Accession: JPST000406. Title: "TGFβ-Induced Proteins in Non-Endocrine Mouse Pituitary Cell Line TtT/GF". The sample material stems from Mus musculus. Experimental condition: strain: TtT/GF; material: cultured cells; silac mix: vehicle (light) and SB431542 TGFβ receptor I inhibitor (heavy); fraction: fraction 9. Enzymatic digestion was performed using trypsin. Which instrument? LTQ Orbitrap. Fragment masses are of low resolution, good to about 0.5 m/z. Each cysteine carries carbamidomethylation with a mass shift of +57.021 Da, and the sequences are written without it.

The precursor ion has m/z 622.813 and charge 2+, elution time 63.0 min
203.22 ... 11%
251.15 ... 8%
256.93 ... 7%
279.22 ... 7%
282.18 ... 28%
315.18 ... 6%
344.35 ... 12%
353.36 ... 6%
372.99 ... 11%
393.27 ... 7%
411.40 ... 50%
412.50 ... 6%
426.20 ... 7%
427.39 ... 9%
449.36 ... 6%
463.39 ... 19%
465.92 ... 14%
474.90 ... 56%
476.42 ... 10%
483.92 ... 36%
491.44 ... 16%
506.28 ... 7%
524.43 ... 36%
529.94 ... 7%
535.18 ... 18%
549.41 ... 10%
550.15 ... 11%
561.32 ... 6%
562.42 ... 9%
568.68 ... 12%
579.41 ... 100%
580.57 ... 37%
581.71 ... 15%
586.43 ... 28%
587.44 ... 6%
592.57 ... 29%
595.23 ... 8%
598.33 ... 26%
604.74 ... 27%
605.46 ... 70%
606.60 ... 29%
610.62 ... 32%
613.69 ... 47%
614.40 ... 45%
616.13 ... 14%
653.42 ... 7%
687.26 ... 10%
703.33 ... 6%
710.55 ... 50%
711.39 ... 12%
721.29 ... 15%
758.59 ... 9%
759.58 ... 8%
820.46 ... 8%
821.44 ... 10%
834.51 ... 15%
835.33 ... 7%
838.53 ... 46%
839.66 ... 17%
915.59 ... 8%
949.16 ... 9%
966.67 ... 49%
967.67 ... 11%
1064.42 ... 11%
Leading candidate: FMQQWLETR(+6.02) [99%]
Modified residues: a heavy SILAC label on R9; Taxon: Mus musculus; Measured neutral mass: 1243.611 Da; Stretches of unproven order: none
Fragment ions: 251.15 (a2), 279.22 (b2), 282.18 (y2), 393.27 (y3-H2O), 411.40 (y3), 412.50 (y3 M+1), 483.92 (y7^2), 506.28 (y4-H2O), 524.43 (y4), 535.18 (b4), 549.41 (y8^2), 613.69 (prec-H2O^2), 703.33 (b5-H2O), 710.55 (y5), 711.39 (y5 M+1), 721.29 (b5), 820.46 (y6-H2O), 821.44 (y6-NH3), 834.51 (b6), 835.33 (b6 M+1), 838.53 (y6), 839.66 (y6 M+1), 966.67 (y7), 967.67 (y7 M+1), 1064.42 (b8)